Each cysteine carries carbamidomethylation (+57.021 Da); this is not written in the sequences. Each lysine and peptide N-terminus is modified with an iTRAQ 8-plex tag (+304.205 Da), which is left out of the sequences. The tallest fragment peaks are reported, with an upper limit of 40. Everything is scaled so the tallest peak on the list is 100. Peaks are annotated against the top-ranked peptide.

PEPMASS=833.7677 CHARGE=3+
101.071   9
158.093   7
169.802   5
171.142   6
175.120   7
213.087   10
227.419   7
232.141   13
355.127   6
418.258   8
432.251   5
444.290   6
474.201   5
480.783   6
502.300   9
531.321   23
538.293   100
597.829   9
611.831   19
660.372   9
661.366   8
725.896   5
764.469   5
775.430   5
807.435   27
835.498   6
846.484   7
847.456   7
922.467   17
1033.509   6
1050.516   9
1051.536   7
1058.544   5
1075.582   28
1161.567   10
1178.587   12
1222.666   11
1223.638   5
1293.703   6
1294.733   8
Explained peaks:
- 175.120: y1+
- 232.141: y2+
- 444.290: y4+
- 531.321: y5+
- 660.372: y6+
- 807.435: y7+
- 922.467: y8+
- 1050.516: y9+
- 1178.587: y10+
- 432.251: b5++
- 480.783: b6++
- 1075.582: b7+
- 538.293: b7++
- 1222.666: b8+
- 611.831: b8++
- 661.366: b9++
- 158.093: y1-NH3+
- 1033.509: y9-NH3+
- 1161.567: y10-NH3+
- 775.430: b4-NH3+
- 846.484: b5-NH3+
- 1058.544: b7-NH3+
- 213.087: PD internal
- 101.071: imm(Q)
Proposed sequence: SRPFAPDFVQQDFESLVGR (prob. 99%)
Modified residues: only the fixed ones
Molecular formula: C106[13C]7H171N30[15N]O33
Monoisotopic mass: 2498.2861 Da
Bonds covered: 13 of 18
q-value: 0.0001

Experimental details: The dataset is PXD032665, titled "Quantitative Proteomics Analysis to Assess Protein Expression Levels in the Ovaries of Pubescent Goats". The sample originates from Capra hircus. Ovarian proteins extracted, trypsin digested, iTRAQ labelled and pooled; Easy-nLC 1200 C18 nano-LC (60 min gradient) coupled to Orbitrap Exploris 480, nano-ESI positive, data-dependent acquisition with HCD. Recorded for this sample: strain: Anhui white goat; material: ovary; itraq mix: prepubertal and pubertal ovaries. The digesting enzyme was trypsin.